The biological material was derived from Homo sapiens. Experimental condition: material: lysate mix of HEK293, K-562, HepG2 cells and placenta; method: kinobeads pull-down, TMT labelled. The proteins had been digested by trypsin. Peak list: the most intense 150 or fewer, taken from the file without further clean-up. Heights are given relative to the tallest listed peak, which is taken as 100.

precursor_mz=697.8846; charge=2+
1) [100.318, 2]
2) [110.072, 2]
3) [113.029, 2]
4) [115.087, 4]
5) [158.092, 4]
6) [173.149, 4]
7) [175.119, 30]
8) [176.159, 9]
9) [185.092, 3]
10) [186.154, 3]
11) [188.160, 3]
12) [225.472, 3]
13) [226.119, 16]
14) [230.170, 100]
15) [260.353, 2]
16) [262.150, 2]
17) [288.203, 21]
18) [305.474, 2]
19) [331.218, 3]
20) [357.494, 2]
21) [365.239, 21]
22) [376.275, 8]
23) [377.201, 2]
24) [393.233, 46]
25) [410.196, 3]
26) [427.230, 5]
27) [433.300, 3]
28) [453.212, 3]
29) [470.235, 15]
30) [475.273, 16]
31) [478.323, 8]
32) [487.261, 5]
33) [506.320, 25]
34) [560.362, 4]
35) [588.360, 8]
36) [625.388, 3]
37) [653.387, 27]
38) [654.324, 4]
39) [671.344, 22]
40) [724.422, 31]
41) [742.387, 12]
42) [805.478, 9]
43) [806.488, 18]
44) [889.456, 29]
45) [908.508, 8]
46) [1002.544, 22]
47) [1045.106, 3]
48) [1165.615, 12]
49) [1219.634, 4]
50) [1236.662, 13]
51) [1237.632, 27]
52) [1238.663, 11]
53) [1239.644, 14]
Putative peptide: [+229.1629]-YIFAPSPQSR
Match probability: 99%
Modifications: a TMT 6/10/11-plex tag on the N-terminus
Formula: C62[13C]4H100N15[15N]O17
Monoisotopic mass: 1393.7557 Da
Error: -0.7 ppm
Explained intensity: 66%
Bonds covered: 7 of 9
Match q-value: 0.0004
From protein: Tyrosine-protein kinase Tec (TEC, P42680)
Precursor neutral mass: 1393.755 Da
Assignments: intact tag at 230.17 | b1 at 393.23 | b4 at 724.42 | y1 at 175.12 | y8 at 889.46 | b3 at 653.39 | b2 at 506.32 | y6 at 671.34 | y9 at 1002.54 | a1 at 365.24 | PQ internal at 226.12 | y4-NH3 at 470.24 | y7 at 742.39 | a2 at 478.32 | b6 at 908.51 | y4 at 487.26 | y6-NH3 at 654.32 | y1-NH3 at 158.09 | a3 at 625.39 | PS internal at 185.09 | y2 at 262.15